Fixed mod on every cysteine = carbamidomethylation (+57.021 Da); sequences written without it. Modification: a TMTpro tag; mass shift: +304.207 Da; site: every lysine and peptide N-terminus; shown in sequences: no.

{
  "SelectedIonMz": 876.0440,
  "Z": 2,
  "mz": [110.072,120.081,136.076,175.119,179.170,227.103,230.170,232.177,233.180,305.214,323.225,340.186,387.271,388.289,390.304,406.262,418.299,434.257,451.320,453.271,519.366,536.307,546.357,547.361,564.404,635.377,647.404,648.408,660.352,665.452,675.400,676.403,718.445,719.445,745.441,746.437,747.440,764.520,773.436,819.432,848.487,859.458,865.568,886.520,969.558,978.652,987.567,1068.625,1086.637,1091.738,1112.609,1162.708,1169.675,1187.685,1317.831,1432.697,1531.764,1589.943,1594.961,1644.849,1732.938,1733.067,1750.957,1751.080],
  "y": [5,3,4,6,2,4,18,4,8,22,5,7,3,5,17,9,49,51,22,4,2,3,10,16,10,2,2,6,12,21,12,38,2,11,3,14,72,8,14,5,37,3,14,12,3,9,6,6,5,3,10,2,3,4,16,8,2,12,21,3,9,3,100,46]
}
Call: EPEIITVTLK
How sure: 0.99
PTMs: only the fixed ones; Theoretical neutral mass: 1750.0737 Da; Precursor error: -0.2 ppm; Share of listed intensity explained: 37%; Organism: Python bivittatus; Residues whose order the peaks leave open: P2-E3
Peak assignments: y1 at 451.320, y2 at 564.404, y3 at 665.452, y4 at 764.520, y5 at 865.568, y6 at 978.652, y7 at 1091.738, y9 at 1317.831, b1 at 434.257, b3 at 660.352, b4 at 773.436, b5 at 886.520, b6 at 987.567, b7 at 1086.637, b8 at 1187.685, b6-H2O at 969.558, b7-H2O at 1068.625, b8-H2O at 1169.675, a1 at 406.262, a4 at 745.441, p at 1751.080, internal PEI at 340.186, internal PEII at 453.271, whole tag at 305.214

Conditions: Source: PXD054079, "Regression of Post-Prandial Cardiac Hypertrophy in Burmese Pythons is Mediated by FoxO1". The sample material stems from Python bivittatus. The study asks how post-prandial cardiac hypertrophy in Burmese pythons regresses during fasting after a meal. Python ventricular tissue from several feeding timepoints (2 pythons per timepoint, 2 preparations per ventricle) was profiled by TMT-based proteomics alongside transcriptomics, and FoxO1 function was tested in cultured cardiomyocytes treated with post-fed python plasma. The sample: material: heart ventricle tissue; mixed: pooled feeding timepoints (TMT multiplex). Proteins were subjected to digestion with trypsin. The peptides were measured on Q Exactive HF-X. Peaks come from MaxQuant's processed lists, in which most multiply charged fragments are given as 1+.